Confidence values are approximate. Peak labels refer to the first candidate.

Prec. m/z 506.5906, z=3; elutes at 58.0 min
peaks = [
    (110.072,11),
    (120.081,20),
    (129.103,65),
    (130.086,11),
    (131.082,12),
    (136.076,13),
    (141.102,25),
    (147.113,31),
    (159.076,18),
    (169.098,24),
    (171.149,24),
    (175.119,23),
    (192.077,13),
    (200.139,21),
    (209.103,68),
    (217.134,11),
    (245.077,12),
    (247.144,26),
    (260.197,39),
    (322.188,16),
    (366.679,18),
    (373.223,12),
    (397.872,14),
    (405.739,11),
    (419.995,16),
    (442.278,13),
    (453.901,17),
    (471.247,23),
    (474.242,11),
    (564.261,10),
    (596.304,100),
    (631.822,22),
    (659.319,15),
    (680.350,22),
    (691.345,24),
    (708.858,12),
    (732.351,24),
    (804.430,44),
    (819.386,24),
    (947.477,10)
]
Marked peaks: 147.113 is y1 +K | 564.261 is y6 | 732.351 is y8 +PA | 366.679 is y8++ | 819.386 is y9 +S | 947.477 is y10 +K | 474.242 is y10++ | 596.304 is y12++ +PF | 631.822 is y13++ +A | 680.350 is y14++ +P | 453.901 is y14+++ | 708.858 is y15++ +G | 159.076 is b2 +TG | 129.103 is y1-H2O | 130.086 is y1-NH3 | 131.082 is a2 | 373.223 is internal-PFK | 120.081 is imm F
Suggested sequence: TGPAPFKSPAQ[+0.9840]SGGSK [probable]
Monoisotopic mass: 1516.7522 Da | Protein: Adenylyl cyclase-associated protein (capt, Q9VPX6) | Protein's organism: Drosophila melanogaster | Precursor neutral mass: 1516.750 Da | Order not fixed by the main ion series: P5-F6, P9-A10, Q11-S15

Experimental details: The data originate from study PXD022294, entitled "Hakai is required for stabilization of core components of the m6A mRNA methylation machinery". The sample comes from Drosophila melanogaster. Recorded for this sample: strain: S2R+; material: cells; genotype: control knockdown (lacZ dsRNA). Enzymatic digestion was performed using trypsin. Mass spectrometer: Q Exactive Plus. Fragmentation method: HCD.